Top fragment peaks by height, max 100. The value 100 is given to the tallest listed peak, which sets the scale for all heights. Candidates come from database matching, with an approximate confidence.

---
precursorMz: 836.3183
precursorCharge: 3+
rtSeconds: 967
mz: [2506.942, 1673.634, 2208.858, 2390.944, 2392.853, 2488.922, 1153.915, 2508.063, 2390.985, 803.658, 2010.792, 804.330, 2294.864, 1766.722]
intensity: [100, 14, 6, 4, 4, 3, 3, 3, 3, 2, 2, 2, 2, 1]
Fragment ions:
mz,ion
803.658,prec-H3PO4³⁺
1153.915,y20²⁺
1766.722,y16
2010.792,y18
2208.858,y20-H3PO4
2506.942,prec
Peptide matches:
1) LSS[Phospho]EDEEEDEAEDDQSEASGKK (prob. 0.50)

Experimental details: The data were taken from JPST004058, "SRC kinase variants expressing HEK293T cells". The biological material was derived from Homo sapiens. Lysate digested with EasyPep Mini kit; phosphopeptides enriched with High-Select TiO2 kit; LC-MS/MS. Conditions of this sample: strain: HEK293T; material: cell lysate; extract: TiO2 phosphopeptide enrichment. Proteins were cut into peptides with trypsin.